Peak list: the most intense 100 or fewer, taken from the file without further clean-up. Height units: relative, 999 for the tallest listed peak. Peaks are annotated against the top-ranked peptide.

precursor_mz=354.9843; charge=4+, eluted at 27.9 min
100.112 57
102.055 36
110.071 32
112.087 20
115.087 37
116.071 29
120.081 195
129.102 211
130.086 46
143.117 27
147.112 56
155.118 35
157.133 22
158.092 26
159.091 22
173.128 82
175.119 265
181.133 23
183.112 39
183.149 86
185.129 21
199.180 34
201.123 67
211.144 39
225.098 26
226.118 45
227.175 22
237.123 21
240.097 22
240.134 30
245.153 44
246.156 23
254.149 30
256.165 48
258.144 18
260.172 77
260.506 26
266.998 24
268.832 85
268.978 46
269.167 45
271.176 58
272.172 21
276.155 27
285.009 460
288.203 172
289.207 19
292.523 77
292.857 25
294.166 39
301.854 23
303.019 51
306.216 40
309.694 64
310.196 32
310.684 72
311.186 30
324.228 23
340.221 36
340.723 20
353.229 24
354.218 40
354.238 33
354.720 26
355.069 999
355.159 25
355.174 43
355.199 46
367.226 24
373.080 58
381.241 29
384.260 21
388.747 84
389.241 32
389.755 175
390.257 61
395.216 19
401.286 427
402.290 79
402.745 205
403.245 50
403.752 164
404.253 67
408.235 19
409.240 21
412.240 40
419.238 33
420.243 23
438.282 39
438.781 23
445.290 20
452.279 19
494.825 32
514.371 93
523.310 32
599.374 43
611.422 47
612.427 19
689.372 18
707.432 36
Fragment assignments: y1+ +R (175.12) | y2+ +L (288.20) | y3+ +I (401.29) | y4+ +I (514.37) | y5+ +P (611.42) | y5++ (306.22) | b2+ +RH (294.17) | b3+ +T (395.22) | b4+ +K (523.31) | b6+ +LA (707.43) | b8++ +VP (452.28) | b8+++ (301.85) | y1-NH3+ (158.09) | y2-NH3+ (271.18) | y3-NH3+ (384.26) | b2-H2O+ (276.16) | b5-H2O++ (309.69) | int PII (324.23) | immonium H (110.07) | immonium R-NH3 (112.09) | y2+ iso1 (289.21) | b5-H2O++ iso1 (310.20) | y3+ iso1 (402.29) | y5+ iso1 (612.43)
Peptide matches:
  RHTKLAVPIILR - 0.99
Mods: none | Formula: C65H117N21O14 | Monoisotopic mass: 1415.9089 Da | Precursor error: -0.6 ppm | Bond coverage: 9 of 11 | Neutral mass: 1415.908 Da

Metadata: Protease: trypsin. Spectrometer: Q Exactive HF-X.